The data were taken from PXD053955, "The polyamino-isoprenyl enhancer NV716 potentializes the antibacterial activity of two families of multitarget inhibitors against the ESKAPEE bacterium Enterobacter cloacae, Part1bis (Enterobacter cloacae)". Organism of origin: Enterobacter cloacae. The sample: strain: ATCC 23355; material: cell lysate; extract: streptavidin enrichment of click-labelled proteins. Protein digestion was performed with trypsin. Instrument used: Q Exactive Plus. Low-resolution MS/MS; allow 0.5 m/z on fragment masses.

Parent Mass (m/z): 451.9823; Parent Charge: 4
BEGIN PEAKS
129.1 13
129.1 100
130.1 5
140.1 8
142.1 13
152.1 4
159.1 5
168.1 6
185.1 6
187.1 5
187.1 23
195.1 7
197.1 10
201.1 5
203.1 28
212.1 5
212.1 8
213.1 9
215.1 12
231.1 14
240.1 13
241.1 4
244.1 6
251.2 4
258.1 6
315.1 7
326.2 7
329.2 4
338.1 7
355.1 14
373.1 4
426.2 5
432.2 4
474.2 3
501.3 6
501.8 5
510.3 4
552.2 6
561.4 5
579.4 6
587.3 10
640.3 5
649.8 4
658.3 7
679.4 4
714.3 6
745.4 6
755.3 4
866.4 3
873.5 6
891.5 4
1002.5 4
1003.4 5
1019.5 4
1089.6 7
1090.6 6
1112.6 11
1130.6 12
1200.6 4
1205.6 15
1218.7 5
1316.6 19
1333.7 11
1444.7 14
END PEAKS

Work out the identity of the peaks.
y5+ (587.3), b2+ +EK (258.1), b6++ (329.2), b10++ (552.2), b11+ +D (1218.7), b12+ +D (1333.7), y10-H2O+ (1130.6), b2-H2O+ (240.1), b6-NH3+ (640.3), b11-H2O+ (1200.6), b12-NH3+ (1316.6), b3++ or y3++ (187.1), b3-H2O+ or y3-H2O+ (355.1)

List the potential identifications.
1) EKDGNIAIDFDDVVVR [0.99]

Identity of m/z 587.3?
At m/z 587.3: y5+, corresponding to the last 5 residues (DVVVR), charge 1+.

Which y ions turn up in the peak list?
y5.

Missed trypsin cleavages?
Missed after K2; count 1.